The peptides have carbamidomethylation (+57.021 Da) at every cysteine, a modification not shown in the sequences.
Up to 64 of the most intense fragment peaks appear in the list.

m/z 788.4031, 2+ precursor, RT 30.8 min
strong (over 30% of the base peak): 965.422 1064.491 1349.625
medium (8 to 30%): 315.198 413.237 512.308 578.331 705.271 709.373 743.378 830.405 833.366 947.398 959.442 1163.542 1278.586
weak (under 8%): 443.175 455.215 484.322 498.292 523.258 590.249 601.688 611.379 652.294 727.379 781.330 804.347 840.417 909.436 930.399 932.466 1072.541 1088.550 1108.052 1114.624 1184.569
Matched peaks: y(5)+ 652.29 | y(6)+ 781.33 | y(8)+ 965.42 | y(9)+ 1064.49 | y(11)+ 1278.59 | y(12)+ 1349.63 | b(4)+ 413.24 | b(5)+ 512.31 | b(6)+ 611.38 | int(PSEE) 443.18 | int(PSEEF) 590.25 | int(PSEEFD) 705.27
Proposed peptides:
1. IIADVVPSEEFDKN - 0.99
Monoisotopic mass: 1574.7828 Da
Mass error: +5.6 ppm
Explained intensity: 56%
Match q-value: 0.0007
Observed mass: 1574.792 Da
Termini: one end was not made by the enzyme

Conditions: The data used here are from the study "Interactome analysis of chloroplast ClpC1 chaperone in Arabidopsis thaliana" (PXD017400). The sample was prepared from Arabidopsis thaliana. Conditions of this sample: material: rosette leaf, StrepTactin affinity eluate. The digestion used trypsin. The spectra were recorded on Q Exactive.